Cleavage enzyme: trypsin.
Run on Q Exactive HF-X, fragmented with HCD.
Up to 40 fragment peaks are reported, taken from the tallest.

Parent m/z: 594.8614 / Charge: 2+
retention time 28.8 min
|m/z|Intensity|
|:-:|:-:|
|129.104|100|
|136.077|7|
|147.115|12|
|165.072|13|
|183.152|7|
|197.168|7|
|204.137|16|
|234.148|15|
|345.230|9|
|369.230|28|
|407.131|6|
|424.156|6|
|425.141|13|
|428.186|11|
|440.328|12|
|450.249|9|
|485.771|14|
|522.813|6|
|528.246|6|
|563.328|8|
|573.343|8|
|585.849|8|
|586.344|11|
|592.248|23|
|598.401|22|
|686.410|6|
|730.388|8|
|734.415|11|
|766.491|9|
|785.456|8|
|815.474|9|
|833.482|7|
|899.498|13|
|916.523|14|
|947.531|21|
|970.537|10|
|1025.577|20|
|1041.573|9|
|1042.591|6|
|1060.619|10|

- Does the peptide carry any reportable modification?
  No, nothing to report.

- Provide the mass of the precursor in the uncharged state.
  1187.708 Da, from (m/z − 1.00728) × 2.

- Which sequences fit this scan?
  KINVTTQAVSK
How sure: 99%

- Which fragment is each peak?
  y(1) = 147.115, y(2) = 234.148, y(7) = 734.415, y(8) = 833.482, y(9) = 947.531, y(10) = 1060.619, b(7) = 785.456, b(10) = 1042.591, y(1)-H2O = 129.104, y(8)-H2O = 815.474, b(10)-NH3 = 1025.577, p-H2O++ = 585.849, p-NH3++ = 586.344

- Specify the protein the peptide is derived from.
  Putative transcriptional regulator (BTBSAS_60045, A0A2X0SB05, Brochothrix thermosphacta), residues 24 to 34 (other genes whose proteins hold it: 1).